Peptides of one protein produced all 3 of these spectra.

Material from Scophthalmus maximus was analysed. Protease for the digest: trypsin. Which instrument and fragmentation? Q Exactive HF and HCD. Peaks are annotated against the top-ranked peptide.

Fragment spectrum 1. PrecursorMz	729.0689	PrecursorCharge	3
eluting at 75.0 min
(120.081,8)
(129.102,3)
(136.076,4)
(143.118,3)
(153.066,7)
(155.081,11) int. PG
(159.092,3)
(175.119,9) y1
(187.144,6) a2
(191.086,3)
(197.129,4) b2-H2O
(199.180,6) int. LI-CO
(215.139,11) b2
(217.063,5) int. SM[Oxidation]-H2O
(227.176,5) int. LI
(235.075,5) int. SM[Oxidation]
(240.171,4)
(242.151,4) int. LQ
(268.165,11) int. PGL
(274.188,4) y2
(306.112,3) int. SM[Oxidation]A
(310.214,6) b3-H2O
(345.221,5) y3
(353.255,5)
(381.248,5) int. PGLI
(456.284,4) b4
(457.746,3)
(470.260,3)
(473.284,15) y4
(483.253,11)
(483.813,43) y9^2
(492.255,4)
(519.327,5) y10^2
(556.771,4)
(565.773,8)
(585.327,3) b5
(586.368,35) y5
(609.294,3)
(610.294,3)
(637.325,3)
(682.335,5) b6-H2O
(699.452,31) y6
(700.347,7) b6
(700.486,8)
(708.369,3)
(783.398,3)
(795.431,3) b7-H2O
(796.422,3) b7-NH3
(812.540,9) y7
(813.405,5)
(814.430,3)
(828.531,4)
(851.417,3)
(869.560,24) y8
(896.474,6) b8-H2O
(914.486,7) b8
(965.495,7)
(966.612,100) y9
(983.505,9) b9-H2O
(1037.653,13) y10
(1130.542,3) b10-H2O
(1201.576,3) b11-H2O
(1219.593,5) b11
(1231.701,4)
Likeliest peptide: LTLQEDLTSM[Oxidation]APGLIIQAVR, 99%

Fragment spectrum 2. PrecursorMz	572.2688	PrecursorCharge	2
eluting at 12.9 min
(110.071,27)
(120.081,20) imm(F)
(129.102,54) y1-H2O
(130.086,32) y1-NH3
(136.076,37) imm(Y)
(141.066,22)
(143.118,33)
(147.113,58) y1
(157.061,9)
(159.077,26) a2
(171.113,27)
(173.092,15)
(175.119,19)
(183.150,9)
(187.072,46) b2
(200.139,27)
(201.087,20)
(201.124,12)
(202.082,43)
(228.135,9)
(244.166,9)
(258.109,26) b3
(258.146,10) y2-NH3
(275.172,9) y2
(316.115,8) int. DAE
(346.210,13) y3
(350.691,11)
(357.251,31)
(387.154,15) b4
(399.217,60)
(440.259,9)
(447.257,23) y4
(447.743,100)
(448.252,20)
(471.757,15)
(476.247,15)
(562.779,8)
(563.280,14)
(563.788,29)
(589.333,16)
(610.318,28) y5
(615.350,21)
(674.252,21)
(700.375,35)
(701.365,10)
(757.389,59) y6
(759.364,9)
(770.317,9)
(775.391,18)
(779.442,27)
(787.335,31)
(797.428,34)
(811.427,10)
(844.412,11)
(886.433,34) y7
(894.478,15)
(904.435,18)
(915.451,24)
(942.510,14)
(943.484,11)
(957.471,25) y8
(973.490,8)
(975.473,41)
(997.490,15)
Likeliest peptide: ADAEFYTAQK, 99%
Probably mixed in: SNYGHDIPLK, charge 2, m/z 572.29; its peaks: b2 202.082, y3 357.251, b6 674.252, y7 779.442, b7 787.335, y8 942.510

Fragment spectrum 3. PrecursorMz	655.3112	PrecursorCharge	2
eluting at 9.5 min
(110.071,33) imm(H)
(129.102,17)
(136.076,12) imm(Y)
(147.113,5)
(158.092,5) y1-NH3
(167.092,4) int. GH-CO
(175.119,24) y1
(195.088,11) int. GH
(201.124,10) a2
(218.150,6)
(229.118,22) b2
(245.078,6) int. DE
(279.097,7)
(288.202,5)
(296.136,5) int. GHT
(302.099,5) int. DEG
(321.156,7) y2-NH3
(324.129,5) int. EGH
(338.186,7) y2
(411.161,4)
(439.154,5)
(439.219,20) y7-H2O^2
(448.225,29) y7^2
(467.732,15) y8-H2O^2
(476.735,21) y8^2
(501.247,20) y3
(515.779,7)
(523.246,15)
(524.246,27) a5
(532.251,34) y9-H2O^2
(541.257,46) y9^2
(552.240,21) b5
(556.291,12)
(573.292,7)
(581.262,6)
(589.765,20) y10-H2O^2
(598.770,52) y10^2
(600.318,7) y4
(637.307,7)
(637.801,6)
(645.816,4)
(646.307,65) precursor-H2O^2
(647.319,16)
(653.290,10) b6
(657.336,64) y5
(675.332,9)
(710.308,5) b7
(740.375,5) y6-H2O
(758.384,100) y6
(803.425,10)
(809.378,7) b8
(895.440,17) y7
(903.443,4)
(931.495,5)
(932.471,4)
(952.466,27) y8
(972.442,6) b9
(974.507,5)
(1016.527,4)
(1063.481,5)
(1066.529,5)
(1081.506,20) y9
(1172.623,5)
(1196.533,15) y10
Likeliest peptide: IDEGHTGVYYR, 99%

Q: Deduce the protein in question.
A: Band 7 domain-containing protein (erlin2, A0A8D3BEA5).

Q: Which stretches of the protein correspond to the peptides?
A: IDEGHTGVYYR (26-36), LTLQEDLTSMAPGLIIQAVR (150-169), ADAEFYTAQK (258-267).

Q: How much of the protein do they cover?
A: 41/363 residues (11%).